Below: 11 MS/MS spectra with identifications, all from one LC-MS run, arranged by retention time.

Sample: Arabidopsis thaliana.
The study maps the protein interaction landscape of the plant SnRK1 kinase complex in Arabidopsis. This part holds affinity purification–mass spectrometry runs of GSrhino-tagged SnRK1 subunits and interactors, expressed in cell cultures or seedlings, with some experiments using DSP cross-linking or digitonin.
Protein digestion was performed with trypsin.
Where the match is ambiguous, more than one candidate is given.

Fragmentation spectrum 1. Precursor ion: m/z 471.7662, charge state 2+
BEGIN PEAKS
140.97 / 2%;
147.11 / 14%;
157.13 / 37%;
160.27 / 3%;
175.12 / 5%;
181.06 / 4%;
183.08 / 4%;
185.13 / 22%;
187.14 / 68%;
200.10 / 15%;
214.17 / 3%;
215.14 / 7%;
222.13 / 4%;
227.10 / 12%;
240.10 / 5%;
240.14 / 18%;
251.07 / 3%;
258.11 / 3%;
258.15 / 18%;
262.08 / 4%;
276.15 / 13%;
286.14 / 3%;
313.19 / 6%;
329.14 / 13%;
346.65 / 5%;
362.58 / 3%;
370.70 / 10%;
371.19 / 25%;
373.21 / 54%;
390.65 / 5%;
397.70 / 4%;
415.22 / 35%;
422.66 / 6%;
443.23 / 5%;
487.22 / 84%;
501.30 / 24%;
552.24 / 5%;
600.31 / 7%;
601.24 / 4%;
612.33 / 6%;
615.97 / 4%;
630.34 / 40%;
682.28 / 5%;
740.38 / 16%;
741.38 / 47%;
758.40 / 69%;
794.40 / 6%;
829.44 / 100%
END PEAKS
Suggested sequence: IAQEKPEK, probability 0.99
Molecular formula: C41H71N11O14
Precursor error: -0.4 ppm
Neutral mass: 941.518 Da
Fragment annotation: 147.11: y1, 157.13: a2, 185.13: b2, 200.10: int. AQ, 227.10: int. PE, 240.10: int. QE-H2O, 258.11: int. QE, 258.15: y2-H2O, 276.15: y2, 313.19: b3, 329.14: int. AQE, 370.70: y6-H2O^2+, 371.19: y6-NH3^2+, 373.21: y3, 415.22: y7^2+, 501.30: y4, 612.33: y5-H2O, 630.34: y5, 741.38: y6-NH3, 758.40: y6, 829.44: y7

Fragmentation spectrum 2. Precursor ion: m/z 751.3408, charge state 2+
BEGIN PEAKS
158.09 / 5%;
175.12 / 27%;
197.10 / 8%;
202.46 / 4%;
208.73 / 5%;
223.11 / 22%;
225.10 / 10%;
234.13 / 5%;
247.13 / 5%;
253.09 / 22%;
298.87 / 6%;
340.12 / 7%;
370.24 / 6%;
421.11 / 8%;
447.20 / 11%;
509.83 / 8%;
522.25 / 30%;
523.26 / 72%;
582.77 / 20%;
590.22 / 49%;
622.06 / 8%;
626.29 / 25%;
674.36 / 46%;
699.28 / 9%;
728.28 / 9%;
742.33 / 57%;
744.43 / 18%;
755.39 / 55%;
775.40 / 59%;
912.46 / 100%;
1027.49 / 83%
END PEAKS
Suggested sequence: SYSHDHTGNLTNR, probability 0.99
Molecular formula: C61H92N22O23
Precursor error: -2.3 ppm
Neutral mass: 1500.667 Da
Fragment annotation: 158.09: y1-NH3, 175.12: y1, 197.10: int. SH-CO, 223.11: a2, 225.10: int. SH, 253.09: int. HD, 340.12: int. SHD, 582.77: y10^2+, 590.22: b5, 626.29: y11^2+, 674.36: y6, 742.33: precursor-H2O^2+, 775.40: y7, 912.46: y8, 1027.49: y9

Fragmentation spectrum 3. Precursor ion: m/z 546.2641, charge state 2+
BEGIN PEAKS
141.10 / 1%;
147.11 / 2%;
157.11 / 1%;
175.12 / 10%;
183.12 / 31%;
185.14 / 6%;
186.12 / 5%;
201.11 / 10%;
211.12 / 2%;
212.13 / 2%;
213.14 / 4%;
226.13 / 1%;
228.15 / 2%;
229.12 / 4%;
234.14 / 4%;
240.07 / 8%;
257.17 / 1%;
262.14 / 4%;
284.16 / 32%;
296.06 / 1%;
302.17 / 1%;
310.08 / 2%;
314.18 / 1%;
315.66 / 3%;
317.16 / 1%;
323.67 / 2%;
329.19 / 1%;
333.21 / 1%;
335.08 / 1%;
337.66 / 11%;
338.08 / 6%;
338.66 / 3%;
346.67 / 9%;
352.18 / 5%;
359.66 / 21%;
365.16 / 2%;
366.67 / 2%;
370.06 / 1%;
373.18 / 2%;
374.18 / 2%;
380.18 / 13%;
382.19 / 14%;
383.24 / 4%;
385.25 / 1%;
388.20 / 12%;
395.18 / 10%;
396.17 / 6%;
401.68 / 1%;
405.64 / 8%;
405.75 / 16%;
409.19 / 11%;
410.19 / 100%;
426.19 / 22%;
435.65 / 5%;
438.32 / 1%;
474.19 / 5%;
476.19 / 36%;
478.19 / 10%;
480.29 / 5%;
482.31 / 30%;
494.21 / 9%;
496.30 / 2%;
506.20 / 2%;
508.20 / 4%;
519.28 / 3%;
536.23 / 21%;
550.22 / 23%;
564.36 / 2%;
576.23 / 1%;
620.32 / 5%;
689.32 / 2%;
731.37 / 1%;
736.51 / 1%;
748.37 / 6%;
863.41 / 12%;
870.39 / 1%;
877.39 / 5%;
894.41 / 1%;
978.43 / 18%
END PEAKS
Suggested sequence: IDDQTGEVSK, probability 0.90
Molecular formula: C44H74N12O20
Precursor error: -0.5 ppm
Neutral mass: 1090.514 Da
Fragment annotation: 147.11: y1, 229.12: b2, 234.14: y2, 333.21: y3, 519.28: y5, 620.32: y6, 731.37: y7-NH3, 863.41: y8, 978.43: y9

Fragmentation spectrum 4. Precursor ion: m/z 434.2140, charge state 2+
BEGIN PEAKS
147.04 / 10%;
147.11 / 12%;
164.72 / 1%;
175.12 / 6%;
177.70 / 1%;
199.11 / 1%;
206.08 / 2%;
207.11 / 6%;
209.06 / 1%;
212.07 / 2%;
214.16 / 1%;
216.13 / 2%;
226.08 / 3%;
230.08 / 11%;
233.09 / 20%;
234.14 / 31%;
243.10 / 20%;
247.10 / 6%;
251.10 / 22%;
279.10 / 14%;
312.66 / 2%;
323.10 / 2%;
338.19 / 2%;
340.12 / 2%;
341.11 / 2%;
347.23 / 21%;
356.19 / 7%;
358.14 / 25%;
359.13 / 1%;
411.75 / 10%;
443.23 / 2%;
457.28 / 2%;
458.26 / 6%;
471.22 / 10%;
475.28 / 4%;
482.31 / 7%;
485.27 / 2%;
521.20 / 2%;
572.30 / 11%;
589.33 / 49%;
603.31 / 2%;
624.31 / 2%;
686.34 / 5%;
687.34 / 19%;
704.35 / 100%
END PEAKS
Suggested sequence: YDNQLSK, probability 0.99
Molecular formula: C37H58N10O14
Precursor error: +0.1 ppm
Neutral mass: 866.413 Da
Fragment annotation: 147.11: y1, 216.13: y2-H2O, 230.08: int. DN, 234.14: y2, 251.10: a2, 279.10: b2, 347.23: y3, 356.19: int. NQL, 358.14: int. DNQ, 443.23: int. NQLS, 457.28: y4-H2O, 458.26: y4-NH3, 471.22: int. DNQL, 475.28: y4, 521.20: b4, 572.30: y5-NH3, 589.33: y5, 686.34: y6-H2O, 704.35: y6

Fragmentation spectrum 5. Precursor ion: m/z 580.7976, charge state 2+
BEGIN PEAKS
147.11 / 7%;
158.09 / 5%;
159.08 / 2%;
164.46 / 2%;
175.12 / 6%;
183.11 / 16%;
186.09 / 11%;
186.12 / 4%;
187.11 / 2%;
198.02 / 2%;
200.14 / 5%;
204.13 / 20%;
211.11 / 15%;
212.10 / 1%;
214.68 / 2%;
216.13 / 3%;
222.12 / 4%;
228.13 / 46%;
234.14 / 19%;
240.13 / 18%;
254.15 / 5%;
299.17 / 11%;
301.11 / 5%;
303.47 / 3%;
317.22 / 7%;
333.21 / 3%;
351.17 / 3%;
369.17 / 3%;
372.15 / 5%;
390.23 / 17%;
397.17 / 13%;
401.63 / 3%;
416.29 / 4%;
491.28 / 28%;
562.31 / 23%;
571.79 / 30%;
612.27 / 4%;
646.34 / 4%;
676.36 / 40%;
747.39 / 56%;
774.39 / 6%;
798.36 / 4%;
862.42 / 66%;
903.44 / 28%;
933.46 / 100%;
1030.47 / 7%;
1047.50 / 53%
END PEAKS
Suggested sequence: INADANATGVSK, probability 0.99
Molecular formula: C47H81N15O19
Precursor error: -2.3 ppm
Neutral mass: 1159.581 Da
Fragment annotation: 147.11: y1, 158.09: int. NA-CO, 159.08: int. TG, 186.09: int. NA, 187.11: int. VS, 200.14: a2, 211.11: b2-NH3, 216.13: y2-H2O, 228.13: b2, 234.14: y2, 299.17: b3, 301.11: int. NAD, 333.21: y3, 372.15: int. NADA, 390.23: y4, 397.17: b4-NH3, 491.28: y5, 562.31: y6, 676.36: y7, 747.39: y8, 862.42: y9, 933.46: y10, 1030.47: y11-NH3, 1047.50: y11

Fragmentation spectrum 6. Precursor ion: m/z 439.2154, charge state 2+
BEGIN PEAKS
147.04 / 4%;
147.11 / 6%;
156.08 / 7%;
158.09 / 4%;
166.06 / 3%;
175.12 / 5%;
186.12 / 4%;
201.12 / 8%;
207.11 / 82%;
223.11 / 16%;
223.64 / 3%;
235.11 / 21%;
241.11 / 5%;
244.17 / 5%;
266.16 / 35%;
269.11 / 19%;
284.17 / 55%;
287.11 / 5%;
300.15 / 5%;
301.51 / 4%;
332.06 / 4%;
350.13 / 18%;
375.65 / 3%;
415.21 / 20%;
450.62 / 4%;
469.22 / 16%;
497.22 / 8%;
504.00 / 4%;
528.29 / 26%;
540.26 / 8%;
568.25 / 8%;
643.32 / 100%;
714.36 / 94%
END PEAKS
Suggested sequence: YADIMHK, probability 0.99
Molecular formula: C39H60N10O11S
Precursor error: -0.1 ppm
Neutral mass: 876.416 Da
Fragment annotation: 147.11: y1, 207.11: a2, 235.11: b2, 241.11: int. MH-CO, 266.16: y2-H2O, 269.11: int. MH, 284.17: y2, 300.15: int. ADI, 350.13: b3, 415.21: y3, 497.22: int. DIMH, 528.29: y4, 643.32: y5, 714.36: y6

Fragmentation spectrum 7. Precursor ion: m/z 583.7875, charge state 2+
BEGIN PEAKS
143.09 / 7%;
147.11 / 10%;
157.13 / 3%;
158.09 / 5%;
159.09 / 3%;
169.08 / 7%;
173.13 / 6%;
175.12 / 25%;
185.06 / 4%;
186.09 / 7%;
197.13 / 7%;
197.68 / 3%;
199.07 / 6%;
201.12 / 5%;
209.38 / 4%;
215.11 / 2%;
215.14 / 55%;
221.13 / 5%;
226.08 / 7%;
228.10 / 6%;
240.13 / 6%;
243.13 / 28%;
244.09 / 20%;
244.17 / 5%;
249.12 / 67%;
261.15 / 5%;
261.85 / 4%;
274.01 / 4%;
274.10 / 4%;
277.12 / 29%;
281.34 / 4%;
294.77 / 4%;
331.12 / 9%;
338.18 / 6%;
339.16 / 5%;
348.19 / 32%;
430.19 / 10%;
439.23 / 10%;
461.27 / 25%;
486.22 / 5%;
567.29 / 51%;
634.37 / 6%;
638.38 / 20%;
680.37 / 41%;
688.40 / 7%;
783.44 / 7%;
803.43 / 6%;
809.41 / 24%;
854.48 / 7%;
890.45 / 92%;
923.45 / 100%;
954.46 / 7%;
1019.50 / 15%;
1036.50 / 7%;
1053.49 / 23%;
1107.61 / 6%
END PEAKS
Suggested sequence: FESDQVLSNK, probability 0.99
Molecular formula: C50H79N13O19
Precursor error: -0.9 ppm
Neutral mass: 1165.560 Da
Fragment annotation: 147.11: y1, 249.12: a2, 261.15: y2, 277.12: b2, 331.12: int. SDQ, 348.19: y3, 430.19: int. SDQV, 461.27: y4, 688.40: y6, 803.43: y7, 890.45: y8, 1019.50: y9

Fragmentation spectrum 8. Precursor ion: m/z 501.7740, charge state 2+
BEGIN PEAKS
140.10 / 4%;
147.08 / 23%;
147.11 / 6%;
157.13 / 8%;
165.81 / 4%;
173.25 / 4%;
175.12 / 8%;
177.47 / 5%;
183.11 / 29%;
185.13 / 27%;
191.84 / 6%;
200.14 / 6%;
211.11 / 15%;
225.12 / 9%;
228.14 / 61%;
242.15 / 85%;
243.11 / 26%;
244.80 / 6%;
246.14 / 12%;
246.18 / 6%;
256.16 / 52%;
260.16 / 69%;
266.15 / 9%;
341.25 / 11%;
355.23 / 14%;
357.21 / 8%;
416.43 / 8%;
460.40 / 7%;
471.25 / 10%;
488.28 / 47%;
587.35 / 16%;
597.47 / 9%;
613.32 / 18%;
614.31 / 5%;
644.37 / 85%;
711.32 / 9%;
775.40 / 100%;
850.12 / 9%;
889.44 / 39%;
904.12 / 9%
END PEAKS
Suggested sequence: LNMGVNQVK, probability 0.99
Molecular formula: C42H75N13O13S
Precursor error: +0.6 ppm
Neutral mass: 1001.533 Da
Fragment annotation: 147.11: y1, 200.14: a2, 211.11: b2-NH3, 228.14: b2, 243.11: int. NQ, 246.18: y2, 471.25: y4-NH3, 488.28: y4, 587.35: y5, 644.37: y6, 775.40: y7, 889.44: y8

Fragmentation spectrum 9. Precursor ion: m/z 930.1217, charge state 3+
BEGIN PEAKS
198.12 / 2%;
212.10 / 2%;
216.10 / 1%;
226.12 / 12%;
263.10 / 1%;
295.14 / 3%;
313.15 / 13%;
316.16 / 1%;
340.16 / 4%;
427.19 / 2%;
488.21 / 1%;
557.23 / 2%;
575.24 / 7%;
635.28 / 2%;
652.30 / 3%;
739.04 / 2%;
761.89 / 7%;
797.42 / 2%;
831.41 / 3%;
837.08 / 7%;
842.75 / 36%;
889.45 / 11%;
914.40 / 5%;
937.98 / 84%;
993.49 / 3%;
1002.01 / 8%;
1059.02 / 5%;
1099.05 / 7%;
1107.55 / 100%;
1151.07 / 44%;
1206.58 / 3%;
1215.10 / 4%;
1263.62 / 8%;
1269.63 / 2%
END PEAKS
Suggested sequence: FDPQSPNQPPSAPRPQFPNQQPTGR, probability 0.90
Molecular formula: C122H182N38O38
Precursor error: -1.6 ppm
Neutral mass: 2787.343 Da
Fragment annotation: 198.12: int. PQ-CO, 212.10: int. PN, 216.10: int. QS, 226.12: int. PQ, 263.10: b2, 295.14: int. PQS-H2O, 313.15: int. PQS, 316.16: y3-NH3, 340.16: int. PNQ, 427.19: int. QSPN, 488.21: b4, 557.23: b5-H2O, 575.24: b5, 652.30: int. PQSPNQ, 761.89: y13^2+, 842.75: y23^3+, 889.45: y16^2+, 914.40: b8, 937.98: y17^2+, 993.49: y18-NH3^2+, 1002.01: y18^2+, 1059.02: y19^2+, 1099.05: y20-NH3^2+, 1107.55: y20^2+, 1151.07: y21^2+, 1206.58: y22-NH3^2+, 1215.10: y22^2+, 1263.62: y23^2+, 1269.63: y11

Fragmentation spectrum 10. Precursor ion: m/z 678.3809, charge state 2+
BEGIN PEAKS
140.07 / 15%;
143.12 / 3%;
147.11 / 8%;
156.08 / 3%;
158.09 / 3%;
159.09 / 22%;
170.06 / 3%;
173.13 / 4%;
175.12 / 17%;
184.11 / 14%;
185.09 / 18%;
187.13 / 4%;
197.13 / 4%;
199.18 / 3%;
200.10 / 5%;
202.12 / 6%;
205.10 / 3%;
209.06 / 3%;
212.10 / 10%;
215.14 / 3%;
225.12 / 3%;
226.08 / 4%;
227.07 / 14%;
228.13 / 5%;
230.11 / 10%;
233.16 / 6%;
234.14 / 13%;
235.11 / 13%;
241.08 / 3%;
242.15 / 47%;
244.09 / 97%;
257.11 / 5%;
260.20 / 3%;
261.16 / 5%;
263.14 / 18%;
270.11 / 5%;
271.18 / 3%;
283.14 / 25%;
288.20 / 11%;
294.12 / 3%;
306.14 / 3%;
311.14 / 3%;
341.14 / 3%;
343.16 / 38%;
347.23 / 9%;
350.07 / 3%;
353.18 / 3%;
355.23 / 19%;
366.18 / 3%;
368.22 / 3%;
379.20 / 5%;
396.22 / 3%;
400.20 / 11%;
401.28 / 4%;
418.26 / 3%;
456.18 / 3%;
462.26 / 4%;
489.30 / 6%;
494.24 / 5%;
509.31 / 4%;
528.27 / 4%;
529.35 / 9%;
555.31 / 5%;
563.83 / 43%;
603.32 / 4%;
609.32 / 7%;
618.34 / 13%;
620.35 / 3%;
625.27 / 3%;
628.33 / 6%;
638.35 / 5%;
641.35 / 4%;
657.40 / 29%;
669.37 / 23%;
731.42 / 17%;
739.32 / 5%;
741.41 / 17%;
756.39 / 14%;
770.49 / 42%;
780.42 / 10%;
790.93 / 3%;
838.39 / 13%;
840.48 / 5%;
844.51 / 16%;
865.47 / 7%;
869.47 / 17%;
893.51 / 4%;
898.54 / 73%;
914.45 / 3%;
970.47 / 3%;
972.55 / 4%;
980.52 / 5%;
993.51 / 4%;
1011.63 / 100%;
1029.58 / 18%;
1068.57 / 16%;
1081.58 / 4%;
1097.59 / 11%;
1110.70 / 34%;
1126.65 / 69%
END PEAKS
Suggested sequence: QTPGQLLEAALSK, probability 0.99
Molecular formula: C59H102N16O20
Precursor error: +1.2 ppm
Neutral mass: 1354.747 Da
Fragment annotation: 147.11: y1, 202.12: a2, 212.10: b2-H2O, 230.11: b2, 234.14: y2, 283.14: int. PGQ, 347.23: y3, 355.23: int. QLL, 366.18: b4-H2O, 396.22: int. PGQL, 418.26: y4, 489.30: y5, 494.24: b5-H2O, 509.31: int. PGQLL, 555.31: y11-NH3^2+, 563.83: y11^2+, 618.34: y6, 638.35: int. PGQLLE, 669.37: precursor-H2O^2+, 731.42: y7, 844.51: y8, 1126.65: y11

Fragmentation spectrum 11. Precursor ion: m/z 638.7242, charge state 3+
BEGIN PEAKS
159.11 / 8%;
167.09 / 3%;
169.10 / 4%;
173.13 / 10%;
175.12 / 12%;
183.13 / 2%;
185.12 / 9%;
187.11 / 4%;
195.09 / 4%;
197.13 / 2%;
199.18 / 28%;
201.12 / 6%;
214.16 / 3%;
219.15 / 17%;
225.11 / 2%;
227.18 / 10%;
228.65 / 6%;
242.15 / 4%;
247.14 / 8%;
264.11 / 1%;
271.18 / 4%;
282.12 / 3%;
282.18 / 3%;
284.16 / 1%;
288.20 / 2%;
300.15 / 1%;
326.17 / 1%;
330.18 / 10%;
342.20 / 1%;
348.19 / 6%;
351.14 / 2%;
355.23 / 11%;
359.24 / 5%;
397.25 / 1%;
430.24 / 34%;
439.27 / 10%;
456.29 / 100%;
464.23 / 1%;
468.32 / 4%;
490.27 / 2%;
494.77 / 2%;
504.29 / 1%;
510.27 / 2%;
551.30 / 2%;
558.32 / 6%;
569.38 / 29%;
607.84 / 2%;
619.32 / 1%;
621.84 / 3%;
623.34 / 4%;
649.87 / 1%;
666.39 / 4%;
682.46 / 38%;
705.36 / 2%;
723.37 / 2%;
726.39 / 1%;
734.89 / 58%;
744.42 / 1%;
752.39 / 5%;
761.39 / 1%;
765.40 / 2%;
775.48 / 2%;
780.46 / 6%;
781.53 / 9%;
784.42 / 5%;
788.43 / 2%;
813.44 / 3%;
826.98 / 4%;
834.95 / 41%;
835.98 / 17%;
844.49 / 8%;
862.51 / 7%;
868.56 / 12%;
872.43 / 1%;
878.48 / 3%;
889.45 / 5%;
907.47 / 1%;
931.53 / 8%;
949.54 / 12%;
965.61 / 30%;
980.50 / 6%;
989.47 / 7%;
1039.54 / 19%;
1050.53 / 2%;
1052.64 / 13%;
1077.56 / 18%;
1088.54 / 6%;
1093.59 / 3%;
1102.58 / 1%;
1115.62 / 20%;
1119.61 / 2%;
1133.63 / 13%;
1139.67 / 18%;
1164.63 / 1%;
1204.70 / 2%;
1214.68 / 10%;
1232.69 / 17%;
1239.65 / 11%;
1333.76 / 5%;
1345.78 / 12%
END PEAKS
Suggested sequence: LIQLLGHSSPSVLIPALR, probability 0.99
Molecular formula: C88H152N24O23
Precursor error: +2.4 ppm
Neutral mass: 1913.151 Da
Fragment annotation: 159.11: int. SV-CO, 169.10: int. PA, 175.12: y1, 187.11: int. SV, 195.09: int. GH, 199.18: a2, 214.16: int. IQ-CO, 227.18: b2, 228.65: y4^2+, 242.15: int. IQ, 264.11: int. GHS-H2O, 271.18: y2-NH3, 282.12: int. GHS, 282.18: int. IPA, 284.16: int. PSV, 288.20: y2, 355.23: b3, 359.24: y3, 397.25: int. PSVL, 439.27: y4-NH3, 456.29: y4, 468.32: b4, 558.32: b11-H2O^2+, 569.38: y5, 607.84: b12-H2O^2+, 682.46: y6, 775.48: b7, 780.46: y15^2+, 781.53: y7, 835.98: y16-NH3^2+, 844.49: y16^2+, 862.51: b8, 868.56: y8, 931.53: b9-H2O, 949.54: b9, 965.61: y9, 1052.64: y10, 1115.62: b11-H2O, 1133.63: b11, 1139.67: y11, 1204.70: a12, 1214.68: b12-H2O, 1232.69: b12, 1333.76: y13, 1345.78: b13
Another precursor seems to contribute: LALDLEIATYR (2+, m/z 639.36): 752.39: y6, 980.50: y8, 1093.59: y9, 1164.63: y10